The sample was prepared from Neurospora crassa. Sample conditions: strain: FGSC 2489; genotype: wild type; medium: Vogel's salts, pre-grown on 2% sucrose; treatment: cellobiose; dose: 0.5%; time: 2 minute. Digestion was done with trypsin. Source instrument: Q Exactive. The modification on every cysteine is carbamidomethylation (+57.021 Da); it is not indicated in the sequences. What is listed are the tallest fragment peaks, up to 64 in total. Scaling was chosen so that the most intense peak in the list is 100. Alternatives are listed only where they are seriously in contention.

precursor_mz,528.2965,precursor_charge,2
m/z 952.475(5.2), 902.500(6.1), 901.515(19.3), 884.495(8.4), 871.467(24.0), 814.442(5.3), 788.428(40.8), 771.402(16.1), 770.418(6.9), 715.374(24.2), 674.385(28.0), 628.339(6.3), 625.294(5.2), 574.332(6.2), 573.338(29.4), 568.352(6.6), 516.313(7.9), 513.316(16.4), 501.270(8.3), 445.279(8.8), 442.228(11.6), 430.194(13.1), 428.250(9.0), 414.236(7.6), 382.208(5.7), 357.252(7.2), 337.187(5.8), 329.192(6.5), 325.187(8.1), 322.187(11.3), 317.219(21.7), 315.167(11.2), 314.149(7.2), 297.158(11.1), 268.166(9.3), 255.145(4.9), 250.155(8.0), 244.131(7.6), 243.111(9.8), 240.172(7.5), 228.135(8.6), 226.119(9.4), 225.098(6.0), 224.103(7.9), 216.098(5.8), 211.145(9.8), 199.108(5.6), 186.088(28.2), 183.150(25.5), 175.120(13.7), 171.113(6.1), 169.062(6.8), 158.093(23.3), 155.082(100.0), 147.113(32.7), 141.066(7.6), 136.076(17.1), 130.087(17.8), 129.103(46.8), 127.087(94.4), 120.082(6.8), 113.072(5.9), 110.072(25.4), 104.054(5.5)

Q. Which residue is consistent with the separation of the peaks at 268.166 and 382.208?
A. Subtraction gives 114.042, which matches the residue mass of asparagine (N) (114.043).

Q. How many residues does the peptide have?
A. Residues: 11.

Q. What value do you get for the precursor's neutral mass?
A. In daltons, 1054.578, from (m/z − 1.00728) × 2.

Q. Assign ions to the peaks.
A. 147.113 is y1; 317.219 is y3; 445.279 is y4; 516.313 is y5; 573.338 is y6; 674.385 is y7; 788.428 is y8; 901.515 is y9; 155.082 is b2; 268.166 is b3; 382.208 is b4; 129.103 is y1-18; 130.087 is y1-17; 428.250 is y4-17; 770.418 is y8-18; 771.402 is y8-17; 250.155 is b3-18; 127.087 is a2; 240.172 is a3; 158.093 is int(QG-28); 171.113 is int(GI); 183.150 is int(PL-28); 186.088 is int(QG); 211.145 is int(PL); 216.098 is int(NT); 228.135 is int(LN); 314.149 is int(GAQG); 325.187 is int(PLN)

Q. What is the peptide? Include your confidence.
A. GPLNTGAQGIK (high)

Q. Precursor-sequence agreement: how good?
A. Since the calculated m/z is 528.2958, the error works out to +1.3 ppm.

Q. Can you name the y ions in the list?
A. y1, y3, y4, y5, y6, y7, y8 and y9.